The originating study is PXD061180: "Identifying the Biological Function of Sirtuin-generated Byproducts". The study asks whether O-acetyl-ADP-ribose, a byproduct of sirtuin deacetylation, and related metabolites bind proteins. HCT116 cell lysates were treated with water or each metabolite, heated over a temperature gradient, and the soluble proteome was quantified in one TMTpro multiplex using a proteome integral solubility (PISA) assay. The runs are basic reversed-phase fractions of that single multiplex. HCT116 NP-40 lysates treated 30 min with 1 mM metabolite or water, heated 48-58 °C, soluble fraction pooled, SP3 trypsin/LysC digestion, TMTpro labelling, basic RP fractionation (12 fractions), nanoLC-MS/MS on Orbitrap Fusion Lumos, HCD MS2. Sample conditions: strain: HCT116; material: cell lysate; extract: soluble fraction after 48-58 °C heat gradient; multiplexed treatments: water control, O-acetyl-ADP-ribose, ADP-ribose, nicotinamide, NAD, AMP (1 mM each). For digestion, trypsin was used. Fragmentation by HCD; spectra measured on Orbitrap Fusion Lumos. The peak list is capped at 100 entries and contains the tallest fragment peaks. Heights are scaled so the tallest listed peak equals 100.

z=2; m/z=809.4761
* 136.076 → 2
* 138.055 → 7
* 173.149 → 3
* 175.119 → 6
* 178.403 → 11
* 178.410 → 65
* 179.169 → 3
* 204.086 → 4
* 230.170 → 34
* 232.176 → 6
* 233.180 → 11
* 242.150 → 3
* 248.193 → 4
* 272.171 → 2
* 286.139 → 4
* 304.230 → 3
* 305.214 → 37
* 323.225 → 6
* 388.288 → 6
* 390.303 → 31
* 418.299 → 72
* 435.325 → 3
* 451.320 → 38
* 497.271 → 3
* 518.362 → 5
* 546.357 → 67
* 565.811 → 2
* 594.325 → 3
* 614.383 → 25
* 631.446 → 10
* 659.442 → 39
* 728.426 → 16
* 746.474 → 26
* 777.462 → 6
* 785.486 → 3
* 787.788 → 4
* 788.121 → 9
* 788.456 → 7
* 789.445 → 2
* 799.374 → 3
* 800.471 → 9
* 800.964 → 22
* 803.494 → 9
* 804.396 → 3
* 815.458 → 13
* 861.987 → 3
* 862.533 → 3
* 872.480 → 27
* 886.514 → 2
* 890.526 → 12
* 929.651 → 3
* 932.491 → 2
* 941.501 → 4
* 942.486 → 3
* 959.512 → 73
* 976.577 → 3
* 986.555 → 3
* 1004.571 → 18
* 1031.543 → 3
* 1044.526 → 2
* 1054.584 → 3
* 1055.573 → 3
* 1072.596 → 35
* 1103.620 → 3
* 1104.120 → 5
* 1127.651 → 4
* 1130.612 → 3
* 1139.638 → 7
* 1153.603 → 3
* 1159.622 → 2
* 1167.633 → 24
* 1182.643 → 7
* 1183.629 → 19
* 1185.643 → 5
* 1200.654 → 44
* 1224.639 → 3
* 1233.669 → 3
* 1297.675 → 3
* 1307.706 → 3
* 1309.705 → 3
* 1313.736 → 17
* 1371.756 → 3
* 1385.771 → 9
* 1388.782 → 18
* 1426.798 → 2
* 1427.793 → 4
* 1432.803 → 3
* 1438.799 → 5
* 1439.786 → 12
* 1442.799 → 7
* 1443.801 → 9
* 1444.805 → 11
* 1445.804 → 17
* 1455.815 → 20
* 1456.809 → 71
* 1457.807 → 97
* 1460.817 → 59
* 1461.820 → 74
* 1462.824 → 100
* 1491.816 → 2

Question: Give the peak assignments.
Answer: 451.320 [y1 +K(+304.21)] | 614.383 [y2 +Y] | 728.426 [y3 +N] | 815.458 [y4 +S] | 872.480 [y5 +G] | 959.512 [y6 +S] | 1072.596 [y7 +I] | 1200.654 [y8 +Q] | 418.299 [b1 +(+304.21)-I] | 546.357 [b2 +Q] | 659.442 [b3 +I] | 746.474 [b4 +S] | 803.494 [b5 +G] | 890.526 [b6 +S] | 1004.571 [b7 +N] | 1167.633 [b8 +Y] | 941.501 [y6-H2O] | 942.486 [y6-NH3] | 1054.584 [y7-H2O] | 1055.573 [y7-NH3] | 1182.643 [y8-H2O] | 1183.629 [y8-NH3] | 785.486 [b5-H2O] | 986.555 [b7-H2O] | 390.303 [a1] | 518.362 [a2] | 631.446 [a3] | 862.533 [a6] | 976.577 [a7] | 1139.638 [a8] | 800.471 [precursor-H2O(2+)] | 800.964 [precursor-NH3(2+)] | 242.150 [internal QI] | 136.076 [Imm-Y] | 305.214 [tag ion]

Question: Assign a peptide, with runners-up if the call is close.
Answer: (+304.21)-IQISGSNYK(+304.21), very high
Looks chimeric with: (+304.21)-GELQGQNVLTVR (2+), giving 175.119 [y1] | 789.445 [b5] | 886.514 [y8] | 1031.543 [b7] | 1127.651 [y10] | 1130.612 [b8]